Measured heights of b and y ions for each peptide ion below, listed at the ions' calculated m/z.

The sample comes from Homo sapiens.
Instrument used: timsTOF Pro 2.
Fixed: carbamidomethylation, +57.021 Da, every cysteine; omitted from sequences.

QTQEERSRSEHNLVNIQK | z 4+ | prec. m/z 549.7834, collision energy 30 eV
430.199	100% (b7²⁺),
502.298	47% (y4),
547.801	53% (y9²⁺),
591.317	8% (y10²⁺),
601.367	38% (y5),
669.368	92% (y11²⁺),
684.816	21% (b11²⁺),
714.451	87% (y6),
741.838	90% (b12²⁺),
772.358	24% (b6),
828.494	31% (y7),
904.935	99% (b15²⁺),
961.477	37% (b16²⁺)

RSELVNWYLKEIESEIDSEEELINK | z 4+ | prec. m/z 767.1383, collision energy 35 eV
261.156	79% (y2),
374.240	54% (y3),
481.245	100% (y8²⁺),
486.267	35% (b4),
487.324	62% (y4),
524.764	64% (b8²⁺),
585.336	72% (b5),
595.301	59% (y10²⁺),
616.366	69% (y5),
699.378	56% (b6),
703.338	70% (y12²⁺),
709.875	69% (b11²⁺),
745.409	16% (y6),
766.417	39% (b12²⁺),
830.938	66% (b13²⁺),
874.452	81% (y7),
874.454	55% (b14²⁺),
885.458	28% (b7),
938.976	58% (b15²⁺),
961.484	49% (y8),
1048.521	48% (b8),
1053.031	70% (b17²⁺),
1076.511	75% (y9),
1096.547	57% (b18²⁺),
1161.068	63% (b19²⁺),
1161.605	48% (b9),
1184.084	58% (y19²⁺),
1189.595	47% (y10),
1290.111	42% (b21²⁺),
1290.639	52% (y21²⁺),
1346.653	57% (b22²⁺)

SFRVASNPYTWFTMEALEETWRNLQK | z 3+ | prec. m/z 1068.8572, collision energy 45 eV
388.255	47% (y3),
502.298	43% (y4),
537.788	66% (y8²⁺),
562.280	71% (b10²⁺),
602.309	55% (y9²⁺),
658.399	58% (y5),
658.852	100% (y10²⁺),
694.370	74% (y11²⁺),
762.389	35% (b7),
779.378	81% (b13²⁺),
844.479	86% (y6),
844.898	35% (b14²⁺),
859.442	59% (b8),
909.419	20% (b15²⁺),
944.938	42% (b16²⁺),
945.526	42% (y7),
1001.480	74% (b17²⁺),
1022.505	29% (b9),
1066.001	86% (b18²⁺),
1074.569	16% (y8),
1123.553	8% (b10),
1203.612	45% (y9),
1222.091	75% (y19²⁺),
1316.696	49% (y10),
1322.629	72% (y21²⁺),
1352.137	32% (b22²⁺),
1387.733	42% (y11),
1465.700	37% (b24²⁺),
1516.775	46% (y12),
1529.729	75% (b25²⁺)

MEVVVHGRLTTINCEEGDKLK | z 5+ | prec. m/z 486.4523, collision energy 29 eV
260.197	17% (y2),
261.090	52% (b2),
345.195	93% (y6²⁺),
360.159	31% (b3),
388.292	86% (y3),
459.227	100% (b4),
489.732	72% (y8²⁺),
503.319	47% (y4),
511.284	56% (b9²⁺),
558.296	50% (b5),
560.340	63% (y5),
561.808	68% (b10²⁺),
612.332	89% (b11²⁺),
689.383	80% (y6),
695.354	30% (b6),
725.895	47% (b13²⁺),
818.425	99% (y7),
935.976	59% (y16²⁺),
978.456	62% (y8),
985.510	44% (y17²⁺)

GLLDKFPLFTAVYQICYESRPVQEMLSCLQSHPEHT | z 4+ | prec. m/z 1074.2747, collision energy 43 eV
527.319	61% (b5),
602.342	100% (b11²⁺),
651.876	86% (b12²⁺),
674.387	55% (b6),
707.311	54% (y6),
733.408	79% (b13²⁺),
835.369	93% (y7),
848.875	25% (y14²⁺),
853.979	50% (b15²⁺),
1108.484	46% (y9),
1195.516	28% (y10),
1203.677	50% (b11),
1299.675	7% (b22²⁺)

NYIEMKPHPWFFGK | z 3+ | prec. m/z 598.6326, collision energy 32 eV
278.114	29% (b2),
351.203	41% (y3),
390.191	32% (b6²⁺),
391.198	24% (b3),
391.205	31% (y6²⁺),
459.735	29% (y7²⁺),
498.271	36% (y4),
507.247	35% (b8²⁺),
508.261	10% (y8²⁺),
520.240	29% (b4),
572.309	4% (y9²⁺),
637.829	74% (y10²⁺),
684.350	42% (y5),
702.350	28% (y11²⁺),
758.892	100% (y12²⁺),
779.376	18% (b6),
781.403	46% (y6),
824.392	15% (b13²⁺),
840.424	31% (y13²⁺),
918.462	19% (y7),
1013.487	28% (b8),
1015.515	72% (y8),
1143.610	18% (y9),
1274.650	28% (y10)

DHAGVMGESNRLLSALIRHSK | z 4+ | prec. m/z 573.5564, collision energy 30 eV
253.093	60% (b2),
324.130	63% (b3),
377.240	64% (y6²⁺),
456.275	100% (y8²⁺),
480.220	40% (b5),
527.305	34% (y4),
569.359	49% (y10²⁺),
634.296	24% (b12²⁺),
640.389	34% (y5),
690.838	52% (b13²⁺),
734.354	48% (b14²⁺),
747.947	50% (y13²⁺),
753.473	43% (y6),
769.873	46% (b15²⁺),
812.468	57% (y14²⁺),
824.510	58% (y7),
840.979	88% (y15²⁺),
884.357	34% (b9),
906.499	55% (y16²⁺),
911.542	33% (y8),
956.033	19% (y17²⁺),
998.400	5% (b10),
1029.537	33% (b19²⁺),
1088.592	39% (y20²⁺)

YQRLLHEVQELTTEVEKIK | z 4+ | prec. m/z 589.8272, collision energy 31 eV
260.197	14% (y2),
308.705	16% (y5²⁺),
373.226	14% (y6²⁺),
388.292	13% (y3),
406.232	15% (b6²⁺),
423.750	21% (y7²⁺),
448.230	15% (b3),
470.754	81% (b7²⁺),
474.274	20% (y8²⁺),
517.334	52% (y4),
520.288	39% (b8²⁺),
530.816	15% (y9²⁺),
561.314	10% (b4),
584.317	100% (b9²⁺),
595.337	16% (y10²⁺),
616.403	81% (y5),
648.838	40% (b10²⁺),
674.398	25% (b5),
705.380	37% (b11²⁺),
708.901	18% (y12²⁺),
745.445	47% (y6),
755.904	21% (b12²⁺),
773.422	15% (y13²⁺),
806.428	16% (b13²⁺),
811.457	5% (b6),
841.952	10% (y14²⁺),
846.493	46% (y7),
870.949	31% (b14²⁺),
920.484	13% (b15²⁺),
940.500	19% (b7),
947.541	36% (y8),
985.005	7% (b16²⁺),
1039.568	11% (b8),
1060.625	8% (y9),
1167.627	15% (b9),
1189.667	5% (y10),
1296.670	6% (b10),
1317.726	7% (y11),
1409.754	4% (b11)

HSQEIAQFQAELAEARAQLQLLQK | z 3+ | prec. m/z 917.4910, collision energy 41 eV
388.255	67% (y3),
535.257	100% (b9²⁺),
595.283	29% (b5),
629.398	89% (y5),
666.321	85% (b6),
794.379	92% (b7),
805.965	67% (y14²⁺),
827.397	73% (b15²⁺),
841.483	67% (y15²⁺),
941.448	82% (b8),
1061.537	70% (b19²⁺),
1069.506	47% (b9),
1078.595	42% (y19²⁺),
1125.567	79% (b20²⁺),
1135.137	83% (y20²⁺),
1238.651	82% (b22²⁺),
1263.687	67% (y22²⁺),
1307.203	88% (y23²⁺)